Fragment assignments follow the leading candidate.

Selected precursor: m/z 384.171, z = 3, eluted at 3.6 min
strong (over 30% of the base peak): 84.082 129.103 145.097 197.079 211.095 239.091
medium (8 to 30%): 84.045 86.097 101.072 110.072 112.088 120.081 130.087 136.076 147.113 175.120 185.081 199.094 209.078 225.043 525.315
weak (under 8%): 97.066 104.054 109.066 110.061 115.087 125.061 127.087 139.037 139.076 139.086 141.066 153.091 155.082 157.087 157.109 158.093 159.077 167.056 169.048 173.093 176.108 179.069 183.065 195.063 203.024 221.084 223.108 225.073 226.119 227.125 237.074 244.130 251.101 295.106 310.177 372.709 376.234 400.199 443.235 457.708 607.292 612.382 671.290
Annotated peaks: 129.103 y(1)-18; 84.082 K-17 immonium; 145.097 a(2); 136.076 Y immonium; 147.113 y(1); 130.087 y(1)-17; 671.290 y(5)-64; 173.093 b(2); 310.177 y(2); 155.082 b(2)-18; 104.054 M immonium
Peptide: TADKMM(ox)M(ox)YK
Reliability: 30%
Alternatives: TADKM(ox)M(ox)MYK - 30%; TADKM(ox)MM(ox)YK - 25%
Organism: Nitrospira moscoviensis
Measured neutral mass: 1149.491 Da

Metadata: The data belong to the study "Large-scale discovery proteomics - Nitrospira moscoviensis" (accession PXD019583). Sample from Nitrospira moscoviensis. Sample conditions: strain: M-1; genome: NZ_CP011801.1; material: cells; medium: NOB mineral salts medium with nitrite; setting: membrane bioreactor, steady state; extract: membrane protein fraction (DDM solubilised). Proteolytic enzyme: trypsin. Acquisition was done on Q Exactive.